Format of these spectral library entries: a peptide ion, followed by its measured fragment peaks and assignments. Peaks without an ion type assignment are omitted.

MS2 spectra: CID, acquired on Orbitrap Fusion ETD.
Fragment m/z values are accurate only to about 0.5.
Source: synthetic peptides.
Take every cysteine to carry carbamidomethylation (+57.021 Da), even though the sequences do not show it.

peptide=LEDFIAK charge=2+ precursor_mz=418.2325
120.08	3	F immonium
147.08	3	y1
215.15	31	a2
218.14	4	y2
243.16	32	b2
358.17	5	b3
409.02	47	precursor-18^2+
478.35	7	y4
505.22	2	b4
593.37	100	y5
594.31	19	y5 13C
600.35	3	b5-18
618.31	3	b5
689.35	3	b6
704.37	3	y6-18
722.38	26	y6
723.36	6	y6 13C
Chance of being right: 99%

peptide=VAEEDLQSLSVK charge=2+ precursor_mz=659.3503
333.29	24	y3
429.23	6	b4
446.20	7	y4
526.39	6	b5-18
533.39	31	y5
544.26	8	b5
610.01	16	y11^2+
639.30	12	b6-18
644.44	18	y6-17
645.46	8	y6-17 13C
650.12	100	precursor-18^2+
774.57	11	y7
785.43	14	b7
872.38	6	b8
889.54	24	y8
890.55	7	y8 13C
985.48	14	b9
1018.61	19	y9
1147.56	18	y10
1171.55	6	b11
Chance of being right: 99%

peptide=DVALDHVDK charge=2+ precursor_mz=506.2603
187.11	40	a2
215.08	27	b2
244.11	4	y2-18
262.11	6	y2
286.12	26	b3
361.15	6	y3
399.31	82	b4 or y7^2+
448.80	28	y8^2+
481.22	4	y4-17
497.26	100	precursor-18^2+
596.32	15	y5-17
613.30	36	y5
614.23	8	y5 13C
651.37	9	b6
652.44	5	b6 13C
726.34	39	y6
727.34	11	y6 13C
750.39	11	b7
779.38	5	y7-18
797.44	95	y7
798.43	22	y7 13C
865.41	15	b8
Chance of being right: 99%

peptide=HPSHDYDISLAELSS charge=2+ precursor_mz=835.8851
574.45	8	b5 or b10-18^2+
619.00	20	b11^2+ or y6
683.53	100	b12^2+
706.37	6	y7
740.12	91	b13^2+
783.56	100	b14^2+
827.08	39	precursor-18^2+
965.35	14	b8
966.46	9	b8 13C
1052.51	5	b9
1147.60	4	b10-18
1165.53	11	b10
1166.61	9	b10 13C
1236.55	9	b11
1237.52	6	b11 13C
1365.69	7	b12
1366.66	5	b12 13C
1436.60	5	y13
Chance of being right: 99%